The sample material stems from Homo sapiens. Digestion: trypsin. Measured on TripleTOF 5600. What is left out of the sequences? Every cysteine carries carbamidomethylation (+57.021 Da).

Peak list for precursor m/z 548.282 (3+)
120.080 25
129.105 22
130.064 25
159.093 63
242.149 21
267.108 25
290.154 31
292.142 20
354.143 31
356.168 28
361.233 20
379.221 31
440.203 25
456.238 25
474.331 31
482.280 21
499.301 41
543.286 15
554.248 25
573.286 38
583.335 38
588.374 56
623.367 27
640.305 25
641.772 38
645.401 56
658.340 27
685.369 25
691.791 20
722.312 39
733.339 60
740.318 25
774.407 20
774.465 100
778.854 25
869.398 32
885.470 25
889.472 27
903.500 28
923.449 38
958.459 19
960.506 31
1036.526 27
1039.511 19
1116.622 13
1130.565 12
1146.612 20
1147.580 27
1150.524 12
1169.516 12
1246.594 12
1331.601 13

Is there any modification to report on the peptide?
The answer is no.

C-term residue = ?
K, that is, lysine.

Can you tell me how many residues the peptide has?
A total of 13 residues.

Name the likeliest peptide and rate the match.
TDHLSWEWNLTIK
Assignment confidence: firm

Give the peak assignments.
{"774.465": "y6", "159.093": "immonium W", "588.374": "y5", "869.398": "b7", "354.143": "b3", "379.221": "y6-NH3(2+)", "474.331": "y4", "903.500": "y7", "129.105": "y1-H2O", "1169.516": "b9"}